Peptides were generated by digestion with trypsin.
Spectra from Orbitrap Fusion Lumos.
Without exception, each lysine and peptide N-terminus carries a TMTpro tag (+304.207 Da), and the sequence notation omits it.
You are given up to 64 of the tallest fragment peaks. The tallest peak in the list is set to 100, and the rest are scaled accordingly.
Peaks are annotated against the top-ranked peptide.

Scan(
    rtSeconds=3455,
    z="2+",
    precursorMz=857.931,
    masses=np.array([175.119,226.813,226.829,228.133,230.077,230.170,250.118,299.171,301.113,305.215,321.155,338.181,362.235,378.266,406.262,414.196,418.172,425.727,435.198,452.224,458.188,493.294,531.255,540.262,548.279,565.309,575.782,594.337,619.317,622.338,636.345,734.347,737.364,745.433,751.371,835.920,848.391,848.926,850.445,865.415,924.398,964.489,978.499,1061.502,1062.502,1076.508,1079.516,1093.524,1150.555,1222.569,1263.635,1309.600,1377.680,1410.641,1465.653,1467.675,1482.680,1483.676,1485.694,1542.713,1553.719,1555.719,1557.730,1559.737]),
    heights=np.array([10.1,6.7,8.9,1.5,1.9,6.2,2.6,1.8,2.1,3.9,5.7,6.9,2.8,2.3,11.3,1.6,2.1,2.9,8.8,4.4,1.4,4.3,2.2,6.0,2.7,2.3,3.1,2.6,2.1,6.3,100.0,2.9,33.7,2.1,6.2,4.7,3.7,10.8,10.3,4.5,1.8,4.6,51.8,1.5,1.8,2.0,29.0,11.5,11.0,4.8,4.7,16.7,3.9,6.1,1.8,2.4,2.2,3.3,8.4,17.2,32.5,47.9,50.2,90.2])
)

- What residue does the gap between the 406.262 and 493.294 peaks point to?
  The separation is 87.032, consistent with serine (S) at residue mass 87.032.

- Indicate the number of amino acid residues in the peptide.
  It has 12 residues.

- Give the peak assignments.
  - y1, 175.119
- y2, 338.181
- y3, 452.224
- y4, 565.309
- y5, 636.345
- y6, 751.371
- y7, 865.415
- y8, 978.499
- y9, 1093.524
- y10, 1222.569
- y11, 1309.600
- b1, 406.262
- b2, 493.294
- b3, 622.338
- b4, 737.364
- b5, 850.445
- b6, 964.489
- b7, 1079.516
- b8, 1150.555
- b9, 1263.635
- b10, 1377.680
- y2-NH3, 321.155
- y3-NH3, 435.198
- y4-NH3, 548.279
- y5-NH3, 619.317
- y6-NH3, 734.347
- y7-NH3, 848.391
- y9-NH3, 1076.508
- b7-H2O, 1061.502
- a1, 378.266
- a3, 594.337
- parent-H2O^2+, 848.926
- int(IN), 228.133
- int(ND), 230.077
- int(ALN), 299.171
- int(NDA), 301.113
- int(INDA), 414.196
- int(DIND), 458.188
- intact tag, 305.215
- b7-H2O iso1, 1062.502

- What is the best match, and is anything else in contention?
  {"TSEDINDALNYR": "99%"}

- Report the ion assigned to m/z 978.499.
  The peak at m/z 978.499 is assigned to y8, which represents the last 8 residues (INDALNYR), charge 1+.

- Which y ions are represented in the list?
  y1, y2, y3, y4, y5, y6, y7, y8, y9, y10 and y11.